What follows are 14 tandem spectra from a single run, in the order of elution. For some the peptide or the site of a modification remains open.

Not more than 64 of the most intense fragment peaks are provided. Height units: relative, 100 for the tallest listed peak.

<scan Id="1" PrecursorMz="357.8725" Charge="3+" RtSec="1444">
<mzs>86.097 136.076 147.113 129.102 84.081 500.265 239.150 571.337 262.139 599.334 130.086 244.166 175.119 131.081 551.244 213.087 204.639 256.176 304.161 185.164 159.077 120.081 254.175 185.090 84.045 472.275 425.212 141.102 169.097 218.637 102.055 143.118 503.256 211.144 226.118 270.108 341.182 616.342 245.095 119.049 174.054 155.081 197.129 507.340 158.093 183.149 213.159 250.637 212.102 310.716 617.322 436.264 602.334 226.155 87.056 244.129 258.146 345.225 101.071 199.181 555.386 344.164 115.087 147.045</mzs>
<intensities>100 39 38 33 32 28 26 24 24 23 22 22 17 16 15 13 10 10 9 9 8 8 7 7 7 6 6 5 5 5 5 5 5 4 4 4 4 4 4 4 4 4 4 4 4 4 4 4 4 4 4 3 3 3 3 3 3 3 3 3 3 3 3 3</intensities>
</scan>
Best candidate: VRPM[+15.9949]VLPDK with an M+1 precursor - high, 90% / VRP[+15.9949]MVLPDK with an M+1 precursor - very low, 10%
Chemical formula: C47H83N13O13S
Backbone bonds with an ion: 5 of 8
Source protein: 1-deoxy-D-xylulose-5-phosphate synthase (PANT1444_LOCUS1843, A0A7S0HD10)
Protein positions: 670-678
Precursor neutral mass: 1070.596 Da (M+1 peak)
Identified fragments for the first candidate: 84.081 Imm-K-NH3 | 86.097 Imm-L/I | 120.081 b2-NH3++ | 129.102 y1-H2O | 130.086 y1-NH3 | 147.113 y1 | 183.149 int(LP-CO) | 185.090 int(PD-CO) | 185.164 int(VL-CO) | 211.144 int(LP) | 213.087 int(PD) | 213.159 int(VL) | 239.150 b2-NH3 | 244.129 y2-H2O | 245.095 int(PM[+15.9949]) | 250.637 b4++ | 256.176 b2 | 262.139 y2 | 341.182 y3-H2O | 344.164 int(PM[+15.9949]V) | 436.264 b4-CH4SO | 472.275 y4 | 500.265 b4 | 571.337 a5 | 599.334 b5

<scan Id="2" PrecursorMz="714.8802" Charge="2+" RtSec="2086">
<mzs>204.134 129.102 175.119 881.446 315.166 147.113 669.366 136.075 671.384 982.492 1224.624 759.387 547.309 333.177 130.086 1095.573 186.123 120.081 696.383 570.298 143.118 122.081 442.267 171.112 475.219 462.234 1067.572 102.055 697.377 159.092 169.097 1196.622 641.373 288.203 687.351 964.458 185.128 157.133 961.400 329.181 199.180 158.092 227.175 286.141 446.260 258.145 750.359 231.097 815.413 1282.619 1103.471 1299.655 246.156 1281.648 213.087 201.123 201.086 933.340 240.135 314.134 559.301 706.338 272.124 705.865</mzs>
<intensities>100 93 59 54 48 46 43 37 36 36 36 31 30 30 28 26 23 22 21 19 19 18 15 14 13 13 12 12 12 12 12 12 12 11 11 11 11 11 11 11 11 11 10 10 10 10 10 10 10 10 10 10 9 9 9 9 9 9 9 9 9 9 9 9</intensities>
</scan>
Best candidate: IANRDVPDTLEGK with an M+1 precursor - very high, 99%
Chemical formula: C60H102N18O22
Backbone bonds with an ion: 8 of 12
Precursor neutral mass: 1427.746 Da (M+1 peak)
Identified fragments: 102.055 Imm-E | 129.102 y1-H2O | 130.086 y1-NH3 | 147.113 y1 | 157.133 a2 | 185.128 b2 | 186.123 y2-H2O | 204.134 y2 | 213.087 int(PD) | 314.134 int(PDT) | 315.166 y3-H2O | 333.177 y3 | 446.260 y4 | 547.309 y5 | 570.298 b5 | 641.373 a6 | 669.366 b6 | 705.865 p-NH3++ | 759.387 y7 | 881.446 b8 | 982.492 b9 | 1095.573 b10 | 1196.622 a11 | 1224.624 b11 | 1281.648 b12

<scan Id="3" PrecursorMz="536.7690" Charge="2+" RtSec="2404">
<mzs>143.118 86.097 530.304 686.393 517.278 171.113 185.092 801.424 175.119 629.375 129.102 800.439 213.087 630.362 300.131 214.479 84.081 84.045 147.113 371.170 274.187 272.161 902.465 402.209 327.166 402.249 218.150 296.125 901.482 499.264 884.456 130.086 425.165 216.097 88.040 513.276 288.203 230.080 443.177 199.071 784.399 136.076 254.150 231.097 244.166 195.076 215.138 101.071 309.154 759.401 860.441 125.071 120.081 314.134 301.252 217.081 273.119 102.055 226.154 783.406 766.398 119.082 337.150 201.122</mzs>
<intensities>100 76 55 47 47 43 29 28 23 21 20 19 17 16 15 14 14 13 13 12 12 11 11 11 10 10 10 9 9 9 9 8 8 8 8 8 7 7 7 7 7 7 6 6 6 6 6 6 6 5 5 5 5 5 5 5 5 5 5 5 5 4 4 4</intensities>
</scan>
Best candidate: DPTEIPW[+15.9949]AK - low, 60% / DPTEIP[+15.9949]WAK - very low, 10%
Precursor neutral mass: 1071.523 Da
Identified fragments for the first candidate: 84.045 Imm-E-H2O | 84.081 Imm-K-NH3 | 86.097 Imm-L/I | 88.040 a1 | 102.055 Imm-E | 129.102 y1-H2O | 130.086 y1-NH3 | 147.113 y1 | 185.092 a2 | 195.076 b2-H2O | 201.122 y2-NH3 | 213.087 b2 | 218.150 y2 | 296.125 b3-H2O | 314.134 b3 | 371.170 int(PW[+15.9949]A) | 425.165 b4-H2O | 443.177 b4 | 499.264 y4-H2O | 517.278 y4 | 630.362 y5 | 759.401 y6

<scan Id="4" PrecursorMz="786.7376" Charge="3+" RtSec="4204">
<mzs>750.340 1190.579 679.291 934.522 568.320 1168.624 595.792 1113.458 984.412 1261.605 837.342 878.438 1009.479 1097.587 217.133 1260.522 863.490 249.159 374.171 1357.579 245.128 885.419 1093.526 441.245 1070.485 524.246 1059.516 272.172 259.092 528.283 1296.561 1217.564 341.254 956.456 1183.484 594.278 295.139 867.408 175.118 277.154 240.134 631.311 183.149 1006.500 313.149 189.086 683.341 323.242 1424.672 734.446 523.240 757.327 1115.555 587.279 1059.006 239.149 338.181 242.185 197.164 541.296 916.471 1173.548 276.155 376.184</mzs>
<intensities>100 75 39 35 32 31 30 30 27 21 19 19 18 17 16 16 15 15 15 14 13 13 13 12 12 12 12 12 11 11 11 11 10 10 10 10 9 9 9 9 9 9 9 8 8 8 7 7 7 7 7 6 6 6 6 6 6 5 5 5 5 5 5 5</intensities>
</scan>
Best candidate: no confident match
Precursor neutral mass: 2357.191 Da

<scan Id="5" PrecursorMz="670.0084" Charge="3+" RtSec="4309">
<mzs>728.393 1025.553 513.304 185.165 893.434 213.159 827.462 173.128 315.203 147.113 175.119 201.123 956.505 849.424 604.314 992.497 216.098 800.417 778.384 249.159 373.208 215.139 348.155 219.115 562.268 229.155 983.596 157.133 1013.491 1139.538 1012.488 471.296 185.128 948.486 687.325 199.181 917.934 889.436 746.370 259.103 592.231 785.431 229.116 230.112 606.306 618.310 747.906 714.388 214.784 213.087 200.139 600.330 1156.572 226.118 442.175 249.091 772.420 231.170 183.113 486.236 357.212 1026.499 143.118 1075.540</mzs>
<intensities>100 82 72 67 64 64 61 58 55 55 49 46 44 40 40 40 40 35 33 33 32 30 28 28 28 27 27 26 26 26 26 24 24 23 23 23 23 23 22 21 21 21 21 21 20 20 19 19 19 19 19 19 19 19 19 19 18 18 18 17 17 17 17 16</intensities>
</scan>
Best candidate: KIDGVSQVETQTM[+15.9949]TNQVL with an M+1 precursor - high, 90%
Chemical formula: C83H143N23O32S
Backbone bonds with an ion: 7 of 17
Source protein: Uncharacterized protein (PANT1444_LOCUS17507, A0A7S0NB29)
Protein positions: 129-146
Precursor neutral mass: 2007.003 Da (M+1 peak)
Identified fragments: 213.159 y2-H2O | 231.170 y2 | 357.212 b3 | 513.304 b5 | 600.330 b6 | 728.393 b7 | 827.462 b8 | 956.505 b9

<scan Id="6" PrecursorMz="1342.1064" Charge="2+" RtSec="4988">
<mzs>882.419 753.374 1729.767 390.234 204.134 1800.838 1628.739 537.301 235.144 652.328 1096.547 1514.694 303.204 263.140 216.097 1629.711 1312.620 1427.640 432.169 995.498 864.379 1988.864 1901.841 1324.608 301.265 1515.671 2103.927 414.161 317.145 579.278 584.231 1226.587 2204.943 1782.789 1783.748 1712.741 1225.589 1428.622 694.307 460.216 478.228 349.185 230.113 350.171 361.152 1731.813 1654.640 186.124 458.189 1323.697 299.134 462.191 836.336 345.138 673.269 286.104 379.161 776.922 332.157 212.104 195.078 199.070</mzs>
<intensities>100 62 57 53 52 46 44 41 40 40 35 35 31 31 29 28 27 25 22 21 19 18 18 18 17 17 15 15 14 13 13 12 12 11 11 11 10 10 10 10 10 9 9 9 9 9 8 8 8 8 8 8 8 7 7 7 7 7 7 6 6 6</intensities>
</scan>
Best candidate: VYSQTDSTATNSDSETIETDFSVGK with an M+1 precursor - very high, 99%
Chemical formula: C111H172N28O49
Backbone bonds with an ion: 22 of 24
Source protein: Chaperone protein DnaK (dnaK, R9ZRZ3)
Protein positions: 596-620
Precursor neutral mass: 2682.198 Da (M+1 peak)
Identified fragments: 186.124 y2-H2O | 204.134 y2 | 212.104 int(QT-H2O) | 216.097 int(SQ) | 230.113 int(QT) | 235.144 a2 | 263.140 b2 | 299.134 int(SQT-H2O) | 303.204 y3 | 317.145 int(SQT) | 332.157 b3-H2O | 345.138 int(QTD) | 350.171 b3 | 361.152 int(YSQ-H2O) | 379.161 int(YSQ) | 390.234 y4 | 432.169 int(SQTD) | 460.216 b4-H2O | 478.228 b4 | 537.301 y5 | 579.278 b5 | 652.328 y6 | 694.307 b6 | 753.374 y7 | 864.379 b8-H2O | 882.419 y8 | 995.498 y9 | 1096.547 y10 | 1225.589 y11 | 1226.587 y11 iso1 | 1312.620 y12 | 1427.640 y13 | 1514.694 y14 | 1628.739 y15 | 1712.741 y16-NH3 | 1729.767 y16 | 1782.789 b17-H2O | 1783.748 b17-NH3 | 1800.838 y17 | 1901.841 y18 | 1988.864 y19 | 2103.927 y20 | 2204.943 y21

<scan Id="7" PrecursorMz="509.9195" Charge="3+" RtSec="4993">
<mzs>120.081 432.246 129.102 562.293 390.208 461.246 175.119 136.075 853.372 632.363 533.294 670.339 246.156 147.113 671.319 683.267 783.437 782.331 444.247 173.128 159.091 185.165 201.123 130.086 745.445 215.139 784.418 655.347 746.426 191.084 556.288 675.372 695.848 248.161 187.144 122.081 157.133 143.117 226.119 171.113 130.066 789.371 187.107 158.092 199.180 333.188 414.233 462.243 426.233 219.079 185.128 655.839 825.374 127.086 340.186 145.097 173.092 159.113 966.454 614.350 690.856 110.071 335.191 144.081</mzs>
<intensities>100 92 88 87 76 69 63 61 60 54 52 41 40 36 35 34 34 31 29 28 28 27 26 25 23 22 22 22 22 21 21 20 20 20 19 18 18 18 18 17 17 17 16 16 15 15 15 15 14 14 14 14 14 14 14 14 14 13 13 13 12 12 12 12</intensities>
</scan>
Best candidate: M[+15.9949]AAEEIVALTAGGTR with a sodium ion in place of a proton (+21.982 Da) (unlocalised) - high, 90%
Precursor neutral mass: 1526.737 Da
Identified fragments: 158.092 y1-NH3 | 175.119 y1 | 191.084 a2 | 219.079 b2 | 226.119 b3-CH4SO | 333.188 y3 | 390.208 y4 | 414.233 y9-H2O++ | 461.246 y5 | 562.293 y6 | 655.347 y13++ | 675.372 y7 | 683.267 b6 | 690.856 y14++ | 782.331 b7 | 789.371 b8-CH4SO | 825.374 a8 | 853.372 b8 | 966.454 b9

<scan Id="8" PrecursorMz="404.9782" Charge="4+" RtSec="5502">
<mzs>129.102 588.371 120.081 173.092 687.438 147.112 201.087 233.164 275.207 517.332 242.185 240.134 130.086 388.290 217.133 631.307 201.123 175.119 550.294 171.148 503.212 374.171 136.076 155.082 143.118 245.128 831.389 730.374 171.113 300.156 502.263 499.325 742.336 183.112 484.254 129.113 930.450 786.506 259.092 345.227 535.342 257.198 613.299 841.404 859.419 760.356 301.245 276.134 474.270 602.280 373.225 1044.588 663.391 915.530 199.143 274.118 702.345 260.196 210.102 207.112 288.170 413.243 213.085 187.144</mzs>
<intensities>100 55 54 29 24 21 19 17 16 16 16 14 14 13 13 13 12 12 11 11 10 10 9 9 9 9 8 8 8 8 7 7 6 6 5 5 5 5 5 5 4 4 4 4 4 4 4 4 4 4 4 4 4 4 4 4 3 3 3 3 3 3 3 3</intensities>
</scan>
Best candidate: none found
Precursor neutral mass: 1615.884 Da

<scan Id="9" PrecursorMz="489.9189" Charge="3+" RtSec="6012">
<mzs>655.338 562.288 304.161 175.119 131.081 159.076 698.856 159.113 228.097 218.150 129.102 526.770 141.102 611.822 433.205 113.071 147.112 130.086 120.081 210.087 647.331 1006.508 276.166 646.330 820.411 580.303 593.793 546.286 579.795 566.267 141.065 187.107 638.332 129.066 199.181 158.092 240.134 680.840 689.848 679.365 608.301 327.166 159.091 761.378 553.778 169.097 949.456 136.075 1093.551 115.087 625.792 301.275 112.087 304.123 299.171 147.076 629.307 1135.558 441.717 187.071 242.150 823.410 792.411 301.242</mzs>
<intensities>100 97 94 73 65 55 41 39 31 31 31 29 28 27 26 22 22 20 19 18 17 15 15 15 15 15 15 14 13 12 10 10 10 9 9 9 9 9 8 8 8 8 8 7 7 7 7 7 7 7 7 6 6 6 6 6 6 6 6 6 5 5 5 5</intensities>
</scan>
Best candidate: no reliable match
Precursor neutral mass: 1466.735 Da

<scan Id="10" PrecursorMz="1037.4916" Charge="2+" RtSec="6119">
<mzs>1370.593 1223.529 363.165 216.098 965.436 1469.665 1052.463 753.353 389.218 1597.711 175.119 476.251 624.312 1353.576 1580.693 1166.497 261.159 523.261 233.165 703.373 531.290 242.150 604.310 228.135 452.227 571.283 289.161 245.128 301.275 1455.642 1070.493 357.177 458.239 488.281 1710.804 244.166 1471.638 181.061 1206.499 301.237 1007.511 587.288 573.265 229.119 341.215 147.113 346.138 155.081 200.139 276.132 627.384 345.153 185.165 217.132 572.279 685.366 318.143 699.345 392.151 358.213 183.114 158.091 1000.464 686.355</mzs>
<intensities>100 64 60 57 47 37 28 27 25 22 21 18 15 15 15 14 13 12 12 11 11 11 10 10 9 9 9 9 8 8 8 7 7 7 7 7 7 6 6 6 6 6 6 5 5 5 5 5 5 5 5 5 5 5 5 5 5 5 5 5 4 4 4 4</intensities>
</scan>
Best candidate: SQFLQVFGNSPDETAYNR with an M+1 precursor - very high, 99%
Chemical formula: C91H133N25O31
Backbone bonds with an ion: 15 of 17
Source protein: Protein transport protein SEC23 (PANT1444_LOCUS8352, A0A7S0EHT2)
Protein positions: 613-630
Precursor neutral mass: 2072.969 Da (M+1 peak)
Identified fragments: 158.091 y1-NH3 | 175.119 y1 | 200.139 int(QV-CO) | 216.098 b2 | 228.135 int(QV) | 233.165 int(FL-CO) | 242.150 int(LQ) | 261.159 int(FL) | 276.132 int(QF) | 289.161 y2 | 341.215 int(LQV) | 345.153 b3-H2O | 346.138 b3-NH3 | 363.165 b3 | 389.218 int(QFL) | 452.227 y3 | 458.239 b4-H2O | 476.251 b4 | 523.261 y4 | 587.288 b5-NH3 | 604.310 b5 | 624.312 y5 | 685.366 b6-H2O | 686.355 b6-NH3 | 703.373 b6 | 753.353 y6 | 965.436 y8 | 1052.463 y9 | 1166.497 y10 | 1206.499 y11-NH3 | 1223.529 y11 | 1353.576 y12-NH3 | 1370.593 y12 | 1469.665 y13 | 1580.693 y14-NH3 | 1597.711 y14 | 1710.804 y15

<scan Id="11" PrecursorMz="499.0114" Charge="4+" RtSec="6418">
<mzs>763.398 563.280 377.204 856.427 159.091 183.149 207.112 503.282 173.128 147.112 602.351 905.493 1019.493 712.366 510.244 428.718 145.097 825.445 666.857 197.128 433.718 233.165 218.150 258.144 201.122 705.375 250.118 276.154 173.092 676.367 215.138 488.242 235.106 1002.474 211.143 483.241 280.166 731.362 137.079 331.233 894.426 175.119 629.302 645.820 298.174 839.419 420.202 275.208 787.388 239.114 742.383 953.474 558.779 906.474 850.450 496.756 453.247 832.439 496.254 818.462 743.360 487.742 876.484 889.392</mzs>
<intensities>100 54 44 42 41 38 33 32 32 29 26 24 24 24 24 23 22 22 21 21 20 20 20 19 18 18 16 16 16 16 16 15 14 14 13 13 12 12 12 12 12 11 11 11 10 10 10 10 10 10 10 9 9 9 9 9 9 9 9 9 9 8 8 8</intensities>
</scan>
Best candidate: KHSEFINYPISLWTEK with an M+1 precursor - very high, 99%
Chemical formula: C94H138N22O26
Backbone bonds with an ion: 11 of 15
Precursor neutral mass: 1992.016 Da (M+1 peak)
Identified fragments: 147.112 y1 | 159.091 Imm-W | 173.128 int(IS-CO) | 183.149 int(PI-CO) | 201.122 int(IS) | 211.143 int(PI) | 258.144 y2-H2O | 276.154 y2 | 280.166 int(PIS-H2O) | 298.174 int(PIS) | 377.204 y3 | 420.202 b7-NH3++ | 428.718 b7++ | 510.244 b8++ | 558.779 b9++ | 563.280 y4 | 629.302 b5 | 676.367 y5 | 742.383 b6 | 763.398 y6 | 856.427 b7 | 876.484 y7 | 1002.474 b8-NH3 | 1019.493 b8

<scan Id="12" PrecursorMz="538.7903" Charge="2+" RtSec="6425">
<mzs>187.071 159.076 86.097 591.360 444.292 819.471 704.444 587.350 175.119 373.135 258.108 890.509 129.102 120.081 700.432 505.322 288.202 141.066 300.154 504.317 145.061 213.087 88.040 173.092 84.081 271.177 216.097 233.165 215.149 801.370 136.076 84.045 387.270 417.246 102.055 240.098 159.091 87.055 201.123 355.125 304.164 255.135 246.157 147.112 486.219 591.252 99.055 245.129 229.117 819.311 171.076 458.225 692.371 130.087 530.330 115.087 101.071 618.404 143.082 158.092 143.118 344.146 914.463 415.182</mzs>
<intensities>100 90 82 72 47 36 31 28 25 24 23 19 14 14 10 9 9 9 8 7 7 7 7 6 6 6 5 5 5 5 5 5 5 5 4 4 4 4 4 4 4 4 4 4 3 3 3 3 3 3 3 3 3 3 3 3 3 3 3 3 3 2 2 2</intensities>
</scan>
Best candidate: unknown
Precursor neutral mass: 1075.566 Da

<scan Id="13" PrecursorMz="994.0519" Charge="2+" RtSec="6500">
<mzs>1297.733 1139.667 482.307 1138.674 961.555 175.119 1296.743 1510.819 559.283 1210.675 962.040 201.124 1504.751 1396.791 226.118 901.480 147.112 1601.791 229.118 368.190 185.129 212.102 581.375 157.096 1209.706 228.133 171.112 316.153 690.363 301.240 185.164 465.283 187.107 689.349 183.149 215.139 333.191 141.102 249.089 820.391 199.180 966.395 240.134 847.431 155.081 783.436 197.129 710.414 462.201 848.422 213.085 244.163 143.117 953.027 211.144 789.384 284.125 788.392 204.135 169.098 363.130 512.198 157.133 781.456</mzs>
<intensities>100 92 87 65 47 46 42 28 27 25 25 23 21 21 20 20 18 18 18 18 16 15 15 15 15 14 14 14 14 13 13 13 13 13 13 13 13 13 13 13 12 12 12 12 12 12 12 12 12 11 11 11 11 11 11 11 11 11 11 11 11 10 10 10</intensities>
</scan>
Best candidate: KVTM[+15.9949]NVSAPFLAEVPPLR with an M+2 precursor - high, 85% / KVTM[+15.9949]N[+0.9840]VSAPFLAEVPPLR with an M+1 precursor - very low, 5%
Chemical formula: C90H149N23O25S
Backbone bonds with an ion: 8 of 17
Source protein: Adenosine kinase (PANT1444_LOCUS18056, A0A7S0HYE6)
Protein positions: 170-187
Precursor neutral mass: 1986.089 Da (M+2 peak)
Identified fragments for the first candidate: 175.119 y1 | 211.144 b2-NH3 | 462.201 int(VTM[+15.9949]N) | 465.283 y4-NH3 | 482.307 y4 | 581.375 y5 | 710.414 y6 | 781.456 y7 | 783.436 b8-CH4SO | 847.431 b8 | 1138.674 y10 | 1139.667 y10 iso1 | 1209.706 y11 | 1296.743 y12

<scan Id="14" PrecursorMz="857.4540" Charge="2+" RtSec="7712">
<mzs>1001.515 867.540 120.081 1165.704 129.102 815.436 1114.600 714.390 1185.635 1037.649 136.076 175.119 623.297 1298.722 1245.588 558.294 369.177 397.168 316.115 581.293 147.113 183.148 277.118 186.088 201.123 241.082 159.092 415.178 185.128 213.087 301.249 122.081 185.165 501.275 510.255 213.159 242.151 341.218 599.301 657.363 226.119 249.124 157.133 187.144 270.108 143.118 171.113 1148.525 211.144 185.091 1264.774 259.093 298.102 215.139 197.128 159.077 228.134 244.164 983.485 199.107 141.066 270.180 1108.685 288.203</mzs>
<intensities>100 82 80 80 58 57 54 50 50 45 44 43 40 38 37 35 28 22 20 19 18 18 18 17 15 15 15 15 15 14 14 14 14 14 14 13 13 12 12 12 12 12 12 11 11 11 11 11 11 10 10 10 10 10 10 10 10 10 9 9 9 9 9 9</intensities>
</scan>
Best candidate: Q[+0.9840]EGVLALWTGVGPTAGR with an M+1 precursor - high, 90%
Chemical formula: C76H121N21O24
Backbone bonds with an ion: 12 of 16
Source protein: Mitochondrial carrier protein (PANT1444_LOCUS14358, A0A7S0HS83)
Protein positions: 174-190
Precursor neutral mass: 1712.893 Da (M+1 peak)
Identified fragments: 159.092 Imm-W | 175.119 y1 | 241.082 b2-H2O | 259.093 b2 | 270.180 int(GVL) | 298.102 b3-H2O | 316.115 b3 | 341.218 int(GVLA) | 397.168 b4-H2O | 415.178 b4 | 501.275 y5 | 510.255 b5-H2O | 558.294 y6 | 581.293 b6-H2O | 599.301 b6 | 657.363 y7 | 714.390 y8 | 815.436 y9 | 1001.515 y10 | 1114.600 y11 | 1185.635 y12 | 1298.722 y13

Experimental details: The study isolates and characterises a virophage (PgVV-14T) that co-infects the alga Phaeocystis globosa together with the giant virus PgV-14T. Proteomics was done on purified viral particles, a virophage-only lysate, and infected versus control cells at early, middle and late infection (4, 6 and 8 h). Experimental condition: method: Q Exactive HF. Peptides were generated by digestion with trypsin. Dissociation method: HCD.